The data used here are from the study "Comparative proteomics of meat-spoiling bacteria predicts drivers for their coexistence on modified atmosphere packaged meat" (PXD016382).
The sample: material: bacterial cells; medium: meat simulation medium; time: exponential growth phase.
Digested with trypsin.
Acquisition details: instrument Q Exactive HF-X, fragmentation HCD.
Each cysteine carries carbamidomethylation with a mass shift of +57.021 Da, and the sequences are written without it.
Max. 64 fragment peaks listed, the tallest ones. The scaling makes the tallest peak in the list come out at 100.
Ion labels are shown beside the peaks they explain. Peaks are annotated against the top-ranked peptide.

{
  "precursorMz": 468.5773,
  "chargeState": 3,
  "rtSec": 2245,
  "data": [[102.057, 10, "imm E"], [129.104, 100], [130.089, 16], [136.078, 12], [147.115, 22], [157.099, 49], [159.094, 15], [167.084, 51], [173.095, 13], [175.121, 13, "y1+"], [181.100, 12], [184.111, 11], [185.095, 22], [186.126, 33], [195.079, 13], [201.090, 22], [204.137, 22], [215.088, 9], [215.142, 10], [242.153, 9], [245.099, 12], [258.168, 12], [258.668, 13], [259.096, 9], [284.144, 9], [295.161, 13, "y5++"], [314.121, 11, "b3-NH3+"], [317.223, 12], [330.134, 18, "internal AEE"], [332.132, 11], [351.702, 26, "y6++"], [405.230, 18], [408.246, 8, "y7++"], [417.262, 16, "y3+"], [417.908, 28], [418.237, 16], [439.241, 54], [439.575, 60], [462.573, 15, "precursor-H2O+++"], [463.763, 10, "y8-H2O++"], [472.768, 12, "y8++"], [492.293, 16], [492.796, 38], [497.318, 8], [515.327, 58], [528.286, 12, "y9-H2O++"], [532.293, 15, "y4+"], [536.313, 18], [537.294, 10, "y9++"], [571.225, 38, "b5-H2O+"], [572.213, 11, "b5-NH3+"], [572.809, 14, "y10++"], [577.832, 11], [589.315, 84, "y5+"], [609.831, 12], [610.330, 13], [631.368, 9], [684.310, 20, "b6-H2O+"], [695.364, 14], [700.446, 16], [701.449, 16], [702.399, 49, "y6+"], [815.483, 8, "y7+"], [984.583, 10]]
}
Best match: QMAEEILGDNKR
ID confidence: 0.99
PTMs: none; Calculated monoisotopic mass: 1402.6875 Da; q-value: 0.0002; Order not fixed by the main ion series: Q1-M2, N10-K11
Another precursor seems to contribute: SPM(ox)SPWGKPTLGK [z=3] - y1+ 147.115, b2+ 185.095, y2+ 204.137, y3+ 317.223, b3+ 332.132, y5+ 515.327, y7+ 700.446